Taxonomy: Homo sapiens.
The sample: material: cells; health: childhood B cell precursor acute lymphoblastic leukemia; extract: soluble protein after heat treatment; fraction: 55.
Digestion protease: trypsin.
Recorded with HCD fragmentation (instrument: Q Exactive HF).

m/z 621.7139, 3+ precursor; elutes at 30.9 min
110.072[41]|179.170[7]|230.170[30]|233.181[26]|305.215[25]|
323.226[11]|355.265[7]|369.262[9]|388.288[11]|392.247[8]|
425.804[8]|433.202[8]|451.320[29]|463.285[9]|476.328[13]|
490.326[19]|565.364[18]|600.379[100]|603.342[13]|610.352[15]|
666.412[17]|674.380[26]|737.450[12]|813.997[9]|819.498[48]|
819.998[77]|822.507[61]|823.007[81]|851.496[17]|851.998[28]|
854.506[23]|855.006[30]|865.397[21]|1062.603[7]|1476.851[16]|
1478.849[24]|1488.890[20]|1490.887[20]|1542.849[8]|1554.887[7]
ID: [+304.2071]-K[+304.2071]LEM[+15.9949]ATNK[+304.2071] (fairly high, 90%)
Molecular formula: C63[13C]21H146N14[15N]6O23S; Mass error: +4.4 ppm; Cleavages seen: 7 of 7; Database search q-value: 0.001; Protein: Switch-associated protein 70 (SWAP70, Q9UH65); Protein positions: 523-530; Taxon: Homo sapiens; Stretches of unproven order: none
What each peak is: cleaved tag 305.215, b1++ 369.262, b2++ 425.804, y1 451.320, b3++ 490.326, y2 565.364, parent-CH4SO+++ 600.379, y3 666.412, y4 737.450